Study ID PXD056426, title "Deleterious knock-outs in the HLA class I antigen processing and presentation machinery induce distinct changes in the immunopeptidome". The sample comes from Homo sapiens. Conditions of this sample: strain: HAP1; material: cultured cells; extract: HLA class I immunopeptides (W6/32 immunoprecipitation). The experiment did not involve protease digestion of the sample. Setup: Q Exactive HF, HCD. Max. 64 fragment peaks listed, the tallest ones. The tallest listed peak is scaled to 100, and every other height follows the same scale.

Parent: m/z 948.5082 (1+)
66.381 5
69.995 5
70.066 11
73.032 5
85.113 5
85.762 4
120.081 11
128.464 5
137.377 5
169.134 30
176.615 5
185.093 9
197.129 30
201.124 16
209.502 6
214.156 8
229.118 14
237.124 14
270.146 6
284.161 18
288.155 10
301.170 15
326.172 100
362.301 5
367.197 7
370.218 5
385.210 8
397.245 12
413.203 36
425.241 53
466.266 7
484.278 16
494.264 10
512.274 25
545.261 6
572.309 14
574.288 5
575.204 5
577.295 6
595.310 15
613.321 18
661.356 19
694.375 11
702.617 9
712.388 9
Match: SLSPVEVFA, 99%
Modifications: none; Chemical formula: C44H69N9O14; Monoisotopic mass: 947.4964 Da; Intensity explained: 63%; Bonds covered: 6 of 8; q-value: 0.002; From protein: Kinetochore-associated protein DSN1 homolog (DSN1, Q9H410); Protein positions: 28-36; Organism: Homo sapiens; Precursor neutral mass: 947.501 Da
Fragment annotation:
70.066,imm P
120.081,imm F
201.124,b2
237.124,y2
284.161,SPV internal
288.155,b3
326.172,PVE internal
367.197,b4-H2O
385.210,b4
397.245,LSPV internal
413.203,SPVE internal
425.241,PVEV internal
466.266,b5-H2O
484.278,b5
572.309,PVEVF internal
595.310,b6-H2O
613.321,b6
661.356,y6
694.375,b7-H2O
712.388,b7